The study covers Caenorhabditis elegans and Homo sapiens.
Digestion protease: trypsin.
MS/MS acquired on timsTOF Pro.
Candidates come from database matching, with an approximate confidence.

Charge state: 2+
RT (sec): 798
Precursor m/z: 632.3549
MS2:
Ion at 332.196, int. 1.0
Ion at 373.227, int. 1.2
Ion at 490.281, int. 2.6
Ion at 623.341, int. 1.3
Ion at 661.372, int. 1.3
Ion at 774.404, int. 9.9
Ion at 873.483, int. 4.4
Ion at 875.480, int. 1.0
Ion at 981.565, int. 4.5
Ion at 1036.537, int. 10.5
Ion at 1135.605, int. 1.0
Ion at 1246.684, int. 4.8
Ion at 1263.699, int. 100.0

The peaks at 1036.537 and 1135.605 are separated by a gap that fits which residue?
Observed difference: 99.068. Matching residue: valine (V). Residue mass: 99.068.

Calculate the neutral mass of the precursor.
A neutral mass of 1262.695 Da follows from (m/z − 1.00728) × 2.

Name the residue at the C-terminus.
Lysine [K].

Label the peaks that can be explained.
y4 at 332.196; b3-H2O at 373.227; precursor-H2O++ at 623.341; b6 at 661.372; y9 at 774.404; y10 at 873.483; y11 at 1036.537; y12 at 1135.605; precursor at 1263.699

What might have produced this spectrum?
KVYVGNLGTGAGK
Reliability: 99%

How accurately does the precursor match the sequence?
Compared with the calculated m/z (632.3564), the error amounts to -2.4 ppm.

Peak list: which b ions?
b6.